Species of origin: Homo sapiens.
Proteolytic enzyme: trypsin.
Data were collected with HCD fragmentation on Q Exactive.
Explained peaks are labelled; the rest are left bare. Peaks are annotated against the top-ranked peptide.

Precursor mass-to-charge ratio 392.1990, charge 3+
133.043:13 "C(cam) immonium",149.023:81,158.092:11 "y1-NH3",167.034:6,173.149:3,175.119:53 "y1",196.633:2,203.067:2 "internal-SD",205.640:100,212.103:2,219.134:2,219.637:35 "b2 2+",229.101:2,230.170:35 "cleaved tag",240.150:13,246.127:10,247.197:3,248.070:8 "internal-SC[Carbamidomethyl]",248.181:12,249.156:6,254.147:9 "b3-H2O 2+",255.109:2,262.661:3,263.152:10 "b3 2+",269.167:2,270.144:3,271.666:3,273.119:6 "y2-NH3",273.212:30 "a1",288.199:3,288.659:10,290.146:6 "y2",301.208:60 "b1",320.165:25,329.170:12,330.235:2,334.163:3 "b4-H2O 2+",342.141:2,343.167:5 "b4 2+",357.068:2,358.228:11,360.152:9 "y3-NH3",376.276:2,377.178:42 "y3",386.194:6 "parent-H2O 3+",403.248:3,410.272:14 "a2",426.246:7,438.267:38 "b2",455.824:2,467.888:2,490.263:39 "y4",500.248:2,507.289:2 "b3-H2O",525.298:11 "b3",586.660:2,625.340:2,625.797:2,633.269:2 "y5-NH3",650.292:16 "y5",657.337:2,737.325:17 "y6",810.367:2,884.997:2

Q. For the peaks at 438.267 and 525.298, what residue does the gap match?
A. Observed difference: 87.031. Matching residue: serine (S). Residue mass: 87.032.

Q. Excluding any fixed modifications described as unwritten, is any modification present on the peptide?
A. Yes. Mods: a TMT 6/10/11-plex tag on the N-terminus and carbamidomethylation on C4.

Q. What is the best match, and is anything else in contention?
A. [TMT6plex]-AHSC[Carbamidomethyl]LSDR 0.99

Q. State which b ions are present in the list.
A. b1, b2, b3 and b4.

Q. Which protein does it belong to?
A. L-amino-acid oxidase (IL4I1, Q96RQ9), residues 249 to 256.

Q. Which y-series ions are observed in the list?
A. y1, y2, y3, y4, y5 and y6.